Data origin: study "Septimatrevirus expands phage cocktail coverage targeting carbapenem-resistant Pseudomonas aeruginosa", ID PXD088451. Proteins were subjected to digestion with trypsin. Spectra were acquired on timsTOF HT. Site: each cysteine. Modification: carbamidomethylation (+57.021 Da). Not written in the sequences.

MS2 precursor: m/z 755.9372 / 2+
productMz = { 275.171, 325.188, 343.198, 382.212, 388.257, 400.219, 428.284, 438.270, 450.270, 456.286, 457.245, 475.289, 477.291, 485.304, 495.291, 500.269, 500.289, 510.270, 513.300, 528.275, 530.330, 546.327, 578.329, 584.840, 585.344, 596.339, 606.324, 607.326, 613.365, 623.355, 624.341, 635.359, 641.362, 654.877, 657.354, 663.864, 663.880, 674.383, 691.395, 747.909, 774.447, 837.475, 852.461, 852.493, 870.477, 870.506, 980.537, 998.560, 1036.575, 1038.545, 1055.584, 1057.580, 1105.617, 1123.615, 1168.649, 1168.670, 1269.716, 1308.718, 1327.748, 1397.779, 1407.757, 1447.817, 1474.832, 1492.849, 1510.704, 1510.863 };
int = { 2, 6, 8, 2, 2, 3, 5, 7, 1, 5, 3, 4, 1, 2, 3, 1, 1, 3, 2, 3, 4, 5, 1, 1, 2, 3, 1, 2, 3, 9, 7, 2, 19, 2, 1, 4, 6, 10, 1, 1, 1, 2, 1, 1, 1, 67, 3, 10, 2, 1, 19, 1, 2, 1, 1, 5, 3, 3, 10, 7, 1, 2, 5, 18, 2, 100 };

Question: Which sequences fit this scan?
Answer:
1) IAGTLGQPVQASLAGK	99%

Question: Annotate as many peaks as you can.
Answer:
ion	m/z
y3	275.171
y4	388.257
y5	475.289
y6	546.327
y7	674.383
y9	870.506
y10	998.560
y11	1055.584
y12	1168.670
y12++	584.840
y13	1269.716
y13++	635.359
y14++	663.880
y15	1397.779
b4	343.198
b5	456.286
b6	513.300
b7	641.362
b9	837.475
b11	1036.575
b12	1123.615
y7-NH3	657.354
y9-H2O	852.493
y10-H2O	980.537
y11-NH3	1038.545
y14-H2O	1308.718
y14-H2O++	654.877
b4-H2O	325.188
b5-H2O	438.270
b6-H2O	495.291
b7-H2O	623.355
b7-NH3	624.341
b12-H2O	1105.617
a7	613.365
precursor	1510.863
int GQPV	382.212
int TLGQ	400.219
int PVQASL	596.339

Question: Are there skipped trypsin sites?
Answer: None.

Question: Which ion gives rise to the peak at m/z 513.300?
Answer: m/z 513.300 represents b6, namely the first 6 residues (IAGTLG), charge 1+.

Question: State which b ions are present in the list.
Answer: b4, b5, b6, b7, b9, b11 and b12.